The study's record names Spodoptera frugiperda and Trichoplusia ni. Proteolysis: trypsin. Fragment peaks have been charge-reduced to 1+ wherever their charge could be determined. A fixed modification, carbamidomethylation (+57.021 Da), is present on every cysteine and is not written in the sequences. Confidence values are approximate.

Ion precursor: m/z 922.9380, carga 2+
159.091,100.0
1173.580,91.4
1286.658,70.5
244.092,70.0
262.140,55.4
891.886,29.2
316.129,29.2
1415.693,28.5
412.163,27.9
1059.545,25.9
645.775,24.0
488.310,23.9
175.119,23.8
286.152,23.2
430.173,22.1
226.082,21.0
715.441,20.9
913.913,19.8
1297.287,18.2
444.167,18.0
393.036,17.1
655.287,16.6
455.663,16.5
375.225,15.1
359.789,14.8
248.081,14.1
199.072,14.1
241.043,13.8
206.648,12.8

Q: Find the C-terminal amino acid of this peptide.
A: K = lysine.

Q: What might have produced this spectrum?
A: ENWELNNDDVQLLDK, probability 99%

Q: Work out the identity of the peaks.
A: 159.091 immonium W, 226.082 b2-H2O, 244.092 b2, 262.140 y2, 316.129 WE internal, 375.225 y3, 412.163 b3-H2O, 430.173 b3, 488.310 y4, 715.441 y6, 1059.545 y9, 1173.580 y10, 1286.658 y11, 1415.693 y12

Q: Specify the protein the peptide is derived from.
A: Tyrosine-protein kinase (LOC118270045, A0A9R0D623, Spodoptera frugiperda), residues 601 to 615 (shared; other genes: 1).

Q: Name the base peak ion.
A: The peak at m/z 159.091 is the ion immonium W, which here means the immonium ion of tryptophan.

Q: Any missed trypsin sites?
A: None were missed.